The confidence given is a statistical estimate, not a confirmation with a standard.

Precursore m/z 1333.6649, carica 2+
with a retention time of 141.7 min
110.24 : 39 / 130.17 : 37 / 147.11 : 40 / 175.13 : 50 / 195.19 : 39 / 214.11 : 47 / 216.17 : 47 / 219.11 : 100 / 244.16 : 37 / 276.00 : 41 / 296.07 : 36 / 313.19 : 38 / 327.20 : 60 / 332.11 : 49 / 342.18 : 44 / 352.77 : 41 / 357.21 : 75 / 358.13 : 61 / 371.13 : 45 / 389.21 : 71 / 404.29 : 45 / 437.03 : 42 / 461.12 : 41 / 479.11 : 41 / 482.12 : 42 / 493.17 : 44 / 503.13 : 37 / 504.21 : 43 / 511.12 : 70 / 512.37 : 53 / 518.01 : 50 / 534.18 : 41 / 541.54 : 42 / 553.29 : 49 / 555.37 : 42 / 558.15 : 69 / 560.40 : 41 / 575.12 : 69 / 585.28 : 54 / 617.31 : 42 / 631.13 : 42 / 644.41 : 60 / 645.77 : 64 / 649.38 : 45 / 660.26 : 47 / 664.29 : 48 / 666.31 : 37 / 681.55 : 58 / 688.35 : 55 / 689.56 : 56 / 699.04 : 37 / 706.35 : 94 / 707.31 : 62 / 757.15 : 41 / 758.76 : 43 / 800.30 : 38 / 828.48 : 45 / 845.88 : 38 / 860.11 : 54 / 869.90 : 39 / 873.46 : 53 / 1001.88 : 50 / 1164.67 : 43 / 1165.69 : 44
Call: AM[Oxidation]LQDIATLTGGTVISEEIGMELEK picked at isotope +1
Confidence: 0.75
Not ruled out: none of these [0.25]
Peak annotations:
110.24 : 39 unknown / 130.17 : 37 unknown / 147.11 : 40 y1 / 175.13 : 50 unknown / 195.19 : 39 unknown / 214.11 : 47 unknown / 216.17 : 47 unknown / 219.11 : 100 b2 / 244.16 : 37 unknown / 276.00 : 41 y2 / 296.07 : 36 unknown / 313.19 : 38 unknown / 327.20 : 60 unknown / 332.11 : 49 b3 / 342.18 : 44 unknown / 352.77 : 41 unknown / 357.21 : 75 unknown / 358.13 : 61 unknown / 371.13 : 45 unknown / 389.21 : 71 y3 / 404.29 : 45 unknown / 437.03 : 42 unknown / 461.12 : 41 unknown / 479.11 : 41 unknown / 482.12 : 42 unknown / 493.17 : 44 unknown / 503.13 : 37 unknown / 504.21 : 43 unknown / 511.12 : 70 unknown / 512.37 : 53 unknown / 518.01 : 50 unknown / 534.18 : 41 unknown / 541.54 : 42 unknown / 553.29 : 49 unknown / 555.37 : 42 unknown / 558.15 : 69 unknown / 560.40 : 41 unknown / 575.12 : 69 b5 / 585.28 : 54 unknown / 617.31 : 42 unknown / 631.13 : 42 unknown / 644.41 : 60 unknown / 645.77 : 64 unknown / 649.38 : 45 y5 / 660.26 : 47 unknown / 664.29 : 48 unknown / 666.31 : 37 unknown / 681.55 : 58 unknown / 688.35 : 55 b6 / 689.56 : 56 unknown / 699.04 : 37 unknown / 706.35 : 94 y6 / 707.31 : 62 unknown / 757.15 : 41 unknown / 758.76 : 43 unknown / 800.30 : 38 unknown / 828.48 : 45 unknown / 845.88 : 38 unknown / 860.11 : 54 unknown / 869.90 : 39 unknown / 873.46 : 53 unknown / 1001.88 : 50 unknown / 1164.67 : 43 y10 / 1165.69 : 44 unknown

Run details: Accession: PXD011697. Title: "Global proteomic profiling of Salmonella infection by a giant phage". Species: Salmonella phage SPN3US. Sample details: material: cells; medium: M9CA medium with glucose. Cleaved with trypsin. What were the spectra measured on? Orbitrap Fusion Lumos. Low-resolution MS/MS; allow 0.5 m/z on fragment masses.